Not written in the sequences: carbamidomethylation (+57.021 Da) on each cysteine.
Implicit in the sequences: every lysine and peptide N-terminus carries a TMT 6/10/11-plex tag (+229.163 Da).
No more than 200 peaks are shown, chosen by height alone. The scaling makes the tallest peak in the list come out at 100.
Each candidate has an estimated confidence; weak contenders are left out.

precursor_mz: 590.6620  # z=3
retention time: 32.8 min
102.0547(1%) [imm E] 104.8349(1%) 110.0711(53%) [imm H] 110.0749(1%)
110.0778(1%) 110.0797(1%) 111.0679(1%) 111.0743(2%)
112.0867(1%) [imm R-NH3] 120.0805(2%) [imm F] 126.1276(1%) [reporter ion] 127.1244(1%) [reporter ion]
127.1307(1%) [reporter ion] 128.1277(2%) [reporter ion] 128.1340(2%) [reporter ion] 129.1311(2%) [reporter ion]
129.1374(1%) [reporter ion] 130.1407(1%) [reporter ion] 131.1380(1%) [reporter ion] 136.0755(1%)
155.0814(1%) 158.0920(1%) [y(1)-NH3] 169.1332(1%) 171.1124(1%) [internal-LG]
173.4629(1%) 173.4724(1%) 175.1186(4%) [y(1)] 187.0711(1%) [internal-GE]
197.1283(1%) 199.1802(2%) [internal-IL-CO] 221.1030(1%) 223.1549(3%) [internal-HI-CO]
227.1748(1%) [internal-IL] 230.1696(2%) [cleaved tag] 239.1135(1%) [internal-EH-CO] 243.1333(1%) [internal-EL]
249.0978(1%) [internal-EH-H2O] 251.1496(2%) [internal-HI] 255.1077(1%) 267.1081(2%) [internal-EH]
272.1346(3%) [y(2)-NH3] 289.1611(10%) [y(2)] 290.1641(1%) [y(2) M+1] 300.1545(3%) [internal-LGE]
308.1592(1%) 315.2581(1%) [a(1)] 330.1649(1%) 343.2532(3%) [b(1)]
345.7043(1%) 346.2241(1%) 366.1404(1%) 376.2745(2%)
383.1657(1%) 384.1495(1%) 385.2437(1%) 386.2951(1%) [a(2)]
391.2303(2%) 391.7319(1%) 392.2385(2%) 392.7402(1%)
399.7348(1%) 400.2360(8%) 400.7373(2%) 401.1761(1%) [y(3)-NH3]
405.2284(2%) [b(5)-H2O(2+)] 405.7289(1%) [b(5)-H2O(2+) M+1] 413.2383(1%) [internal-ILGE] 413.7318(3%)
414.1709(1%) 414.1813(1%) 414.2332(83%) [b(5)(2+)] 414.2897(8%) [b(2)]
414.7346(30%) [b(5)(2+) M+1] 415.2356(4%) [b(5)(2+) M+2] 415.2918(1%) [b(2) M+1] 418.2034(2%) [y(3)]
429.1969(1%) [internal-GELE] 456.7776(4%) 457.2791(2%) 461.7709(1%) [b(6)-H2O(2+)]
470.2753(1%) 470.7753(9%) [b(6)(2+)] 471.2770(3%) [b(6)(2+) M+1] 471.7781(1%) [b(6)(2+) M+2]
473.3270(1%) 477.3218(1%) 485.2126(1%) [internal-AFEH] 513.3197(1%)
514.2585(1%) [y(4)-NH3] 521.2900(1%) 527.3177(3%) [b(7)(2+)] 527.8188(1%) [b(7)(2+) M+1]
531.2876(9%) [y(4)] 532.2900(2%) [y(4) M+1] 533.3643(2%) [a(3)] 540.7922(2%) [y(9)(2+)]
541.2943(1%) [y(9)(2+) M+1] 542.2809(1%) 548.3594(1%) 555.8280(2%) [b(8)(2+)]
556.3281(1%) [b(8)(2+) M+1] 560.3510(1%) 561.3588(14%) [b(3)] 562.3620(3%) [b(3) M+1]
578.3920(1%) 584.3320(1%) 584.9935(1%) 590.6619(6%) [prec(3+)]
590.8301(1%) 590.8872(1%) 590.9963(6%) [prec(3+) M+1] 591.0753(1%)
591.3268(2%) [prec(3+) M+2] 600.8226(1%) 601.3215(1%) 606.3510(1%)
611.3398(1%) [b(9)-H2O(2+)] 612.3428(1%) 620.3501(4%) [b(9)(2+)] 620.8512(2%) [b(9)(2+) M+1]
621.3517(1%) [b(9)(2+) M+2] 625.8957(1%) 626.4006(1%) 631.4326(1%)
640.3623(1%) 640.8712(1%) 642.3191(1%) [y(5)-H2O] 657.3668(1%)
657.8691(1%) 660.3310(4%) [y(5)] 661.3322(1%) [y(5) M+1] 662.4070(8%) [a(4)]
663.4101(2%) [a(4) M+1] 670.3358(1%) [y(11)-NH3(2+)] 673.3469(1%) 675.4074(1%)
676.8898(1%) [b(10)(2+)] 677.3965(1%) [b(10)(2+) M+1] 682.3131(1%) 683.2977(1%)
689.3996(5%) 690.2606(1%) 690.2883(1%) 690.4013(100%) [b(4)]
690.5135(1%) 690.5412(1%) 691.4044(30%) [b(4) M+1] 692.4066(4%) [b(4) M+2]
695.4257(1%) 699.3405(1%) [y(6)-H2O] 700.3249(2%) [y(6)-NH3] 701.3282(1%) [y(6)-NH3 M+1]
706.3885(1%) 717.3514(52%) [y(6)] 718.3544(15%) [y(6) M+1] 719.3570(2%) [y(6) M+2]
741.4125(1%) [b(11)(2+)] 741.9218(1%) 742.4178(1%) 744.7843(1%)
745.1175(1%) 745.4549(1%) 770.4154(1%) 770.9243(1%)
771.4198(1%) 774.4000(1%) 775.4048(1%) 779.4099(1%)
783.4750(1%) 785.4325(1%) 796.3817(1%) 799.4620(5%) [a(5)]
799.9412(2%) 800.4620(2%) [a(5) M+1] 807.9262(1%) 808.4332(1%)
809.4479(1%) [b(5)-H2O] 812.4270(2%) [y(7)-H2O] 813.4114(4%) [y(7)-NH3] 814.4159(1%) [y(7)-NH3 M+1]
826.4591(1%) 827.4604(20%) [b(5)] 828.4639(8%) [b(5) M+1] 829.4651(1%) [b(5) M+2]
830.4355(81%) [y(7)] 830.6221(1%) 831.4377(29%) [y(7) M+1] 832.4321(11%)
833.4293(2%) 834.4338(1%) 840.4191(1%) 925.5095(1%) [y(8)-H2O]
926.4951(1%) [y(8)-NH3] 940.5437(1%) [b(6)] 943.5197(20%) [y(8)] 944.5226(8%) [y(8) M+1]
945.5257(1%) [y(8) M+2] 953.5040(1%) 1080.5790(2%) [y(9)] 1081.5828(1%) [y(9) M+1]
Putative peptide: LAFEHILGELENR, 0.99
Elemental formula: C77[13C]4H129N20[15N]O23; Calculated monoisotopic mass: 1768.9675 Da; Mass error: -1.9 ppm; Bond coverage: 12 of 12; Taxon: Chaetomium thermophilum

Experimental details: Biological source: Thermochaetoides thermophila. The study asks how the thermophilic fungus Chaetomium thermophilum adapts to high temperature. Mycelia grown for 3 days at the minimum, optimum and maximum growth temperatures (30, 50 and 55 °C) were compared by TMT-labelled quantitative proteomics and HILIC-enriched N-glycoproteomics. Sample conditions: strain: CGMCC 3.17990; material: mycelium; medium: CCM medium; time: 3 days growth; temperature: 30, 50 and 55 °C mixed in one TMT set; fraction: 4. Digestion was done with trypsin. Setup: Q Exactive Plus, HCD.